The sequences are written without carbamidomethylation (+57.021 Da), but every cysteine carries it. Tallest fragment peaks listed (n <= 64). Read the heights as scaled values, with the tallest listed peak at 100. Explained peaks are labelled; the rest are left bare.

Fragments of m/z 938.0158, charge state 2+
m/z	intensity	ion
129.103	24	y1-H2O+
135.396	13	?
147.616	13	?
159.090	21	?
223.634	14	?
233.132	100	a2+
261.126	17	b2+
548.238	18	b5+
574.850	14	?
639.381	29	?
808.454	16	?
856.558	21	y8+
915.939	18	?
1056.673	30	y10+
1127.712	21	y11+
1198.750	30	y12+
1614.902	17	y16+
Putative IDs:
#1 M(ox)ITADEAASIGLVNKVVK | 90%
Bonds covered: 6 of 17
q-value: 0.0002
Source protein: 3-hydroxybutyryl-CoA dehydratase (NVIE_008340, A0A060HPB6)
Protein positions: 168-185
Organism: Nitrososphaera viennensis
Neutral mass: 1874.017 Da
Residues whose order the peaks leave open: M1-I2, T3-D5, S9-I10, G11-K18

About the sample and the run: Species sampled: Nitrososphaera viennensis EN76. Conditions of this sample: strain: EN76; material: cells; treatment: copper limitation (TETA chelator); time: 13 days; extract: TRIzol protein extract. Digestion of the proteins employed trypsin. Spectrometer: Q Exactive Plus. Processing: isotope clusters collapsed and converted to charge 1; other peaks left as measured.